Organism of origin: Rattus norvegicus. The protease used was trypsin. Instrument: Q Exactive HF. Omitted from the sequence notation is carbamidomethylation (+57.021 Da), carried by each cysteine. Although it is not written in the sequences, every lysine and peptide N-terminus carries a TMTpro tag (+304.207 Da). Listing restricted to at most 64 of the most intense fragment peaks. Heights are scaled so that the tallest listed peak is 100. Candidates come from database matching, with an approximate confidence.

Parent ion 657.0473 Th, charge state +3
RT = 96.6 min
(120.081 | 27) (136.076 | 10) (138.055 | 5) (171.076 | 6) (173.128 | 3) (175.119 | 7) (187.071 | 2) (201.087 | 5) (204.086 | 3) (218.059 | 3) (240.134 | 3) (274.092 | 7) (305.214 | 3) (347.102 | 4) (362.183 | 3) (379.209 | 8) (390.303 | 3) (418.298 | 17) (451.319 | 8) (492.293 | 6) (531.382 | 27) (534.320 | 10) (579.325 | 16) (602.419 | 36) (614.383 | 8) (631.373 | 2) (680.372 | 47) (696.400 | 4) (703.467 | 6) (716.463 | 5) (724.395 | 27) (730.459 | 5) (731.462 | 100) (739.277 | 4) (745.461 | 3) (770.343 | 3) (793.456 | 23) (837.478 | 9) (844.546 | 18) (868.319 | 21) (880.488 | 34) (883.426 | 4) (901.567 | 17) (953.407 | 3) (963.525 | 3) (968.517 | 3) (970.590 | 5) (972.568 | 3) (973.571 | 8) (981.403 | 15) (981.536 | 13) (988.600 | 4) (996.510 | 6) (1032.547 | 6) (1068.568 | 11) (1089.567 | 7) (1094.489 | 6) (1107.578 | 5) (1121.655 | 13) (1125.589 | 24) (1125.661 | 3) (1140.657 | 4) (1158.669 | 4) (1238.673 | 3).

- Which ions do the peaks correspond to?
  y1 +R: 175.119
y3 +GF: 379.209
y4 +L: 492.293
y5 +S: 579.325
y6 +T: 680.372
y7 +I: 793.456
y8 +S: 880.488
y9 +T: 981.536
y10 +S: 1068.568
y11 +G: 1125.589
y12 +L: 1238.673
b1 +L: 418.298
b2 +I: 531.382
b3 +A: 602.419
b4 +E: 731.462
b5 +L: 844.546
b6 +G: 901.567
b7 +S: 988.600
y3-NH3: 362.183
y9-H2O: 963.525
y11-H2O: 1107.578
b7-H2O: 970.590
b9-H2O: 1158.669
a1: 390.303
a4: 703.467
int(AE): 201.087
immonium F: 120.081
tag ion: 305.214

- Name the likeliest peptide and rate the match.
  LIAELGSTSITSLGFR
Probability: 0.99

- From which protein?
  Protein FAM3C (Fam3c, Q810F4), residues 164 to 179.

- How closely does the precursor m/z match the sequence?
  m/z (calc) = 657.0478; error = -0.8 ppm.

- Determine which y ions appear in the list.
  y1, y3, y4, y5, y6, y7, y8, y9, y10, y11 and y12.